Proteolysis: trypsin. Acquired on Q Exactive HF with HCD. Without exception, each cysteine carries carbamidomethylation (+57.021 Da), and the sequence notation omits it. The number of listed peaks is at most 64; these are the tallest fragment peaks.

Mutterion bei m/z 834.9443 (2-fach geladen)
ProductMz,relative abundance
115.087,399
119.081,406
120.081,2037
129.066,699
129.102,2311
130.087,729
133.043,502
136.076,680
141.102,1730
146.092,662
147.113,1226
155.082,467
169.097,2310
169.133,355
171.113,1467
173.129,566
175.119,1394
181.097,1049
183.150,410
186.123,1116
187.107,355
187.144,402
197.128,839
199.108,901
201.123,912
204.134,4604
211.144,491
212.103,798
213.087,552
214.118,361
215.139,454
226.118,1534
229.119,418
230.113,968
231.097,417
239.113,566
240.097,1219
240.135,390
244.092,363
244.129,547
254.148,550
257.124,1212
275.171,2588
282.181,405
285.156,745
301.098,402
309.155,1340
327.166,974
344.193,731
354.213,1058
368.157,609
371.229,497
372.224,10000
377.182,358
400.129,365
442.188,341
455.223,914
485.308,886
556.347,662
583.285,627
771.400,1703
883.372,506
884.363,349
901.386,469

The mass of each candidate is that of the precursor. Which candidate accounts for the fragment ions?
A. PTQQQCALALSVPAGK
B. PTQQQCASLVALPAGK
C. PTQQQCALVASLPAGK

PTQQQCASLVALPAGK, candidate B. The b and y ion matches total 8 for A, 11 for B and 9 for C.

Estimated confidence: high, 99%
Fragment ions: 147.11 y1 | 204.13 y2 | 275.17 y3 | 372.22 y4 | 485.31 y5 | 556.35 y6 | 199.11 b2 | 327.17 b3 | 455.22 b4 | 583.29 b5 | 901.39 b8 | 129.10 y1-H2O | 130.09 y1-NH3 | 186.12 y2-H2O | 187.11 y2-NH3 | 354.21 y4-H2O | 181.10 b2-H2O | 309.16 b3-H2O | 883.37 b8-H2O | 884.36 b8-NH3 | 171.11 a2 | 129.07 int(AG) | 141.10 int(PA-CO) | 169.10 int(PA) | 173.13 int(SL-CO) | 183.15 int(LP-CO) | 201.12 int(SL) | 211.14 int(LP) | 212.10 int(TQ-H2O) | 226.12 int(PAG) | 230.11 int(TQ) | 257.12 int(QQ) | 282.18 int(ALP) | 371.23 int(ASLV) | 133.04 imm(C(cam))